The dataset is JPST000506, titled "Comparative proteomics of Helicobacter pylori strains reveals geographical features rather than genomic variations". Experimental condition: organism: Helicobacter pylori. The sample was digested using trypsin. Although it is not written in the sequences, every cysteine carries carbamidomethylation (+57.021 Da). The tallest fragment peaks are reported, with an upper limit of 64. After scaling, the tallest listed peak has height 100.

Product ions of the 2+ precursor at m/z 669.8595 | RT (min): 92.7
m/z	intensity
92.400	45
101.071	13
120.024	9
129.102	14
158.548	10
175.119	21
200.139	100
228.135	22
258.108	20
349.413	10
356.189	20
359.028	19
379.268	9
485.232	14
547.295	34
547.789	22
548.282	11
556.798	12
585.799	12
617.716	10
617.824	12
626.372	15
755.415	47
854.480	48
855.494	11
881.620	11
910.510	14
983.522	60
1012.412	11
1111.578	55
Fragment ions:
| m/z | ion |
|---|---|
| 101.07 | Imm-Q |
| 175.12 | y1 |
| 200.14 | a2 |
| 228.14 | b2 |
| 258.11 | int(QE) |
| 356.19 | b3 |
| 485.23 | b4 |
| 547.30 | y9-H2O^2 |
| 626.37 | y5 |
| 755.42 | y6 |
| 854.48 | y7 |
| 983.52 | y8 |
| 1111.58 | y9 |
Putative IDs:
* NIQEVEVSHKR: 99%
Formula: C56H95N19O19 | Precursor error: -0.5 ppm | Share of listed intensity explained: 66% | Bond coverage: 6 of 10 | Protein: Phosphoglycerate kinase (pgk, P56154)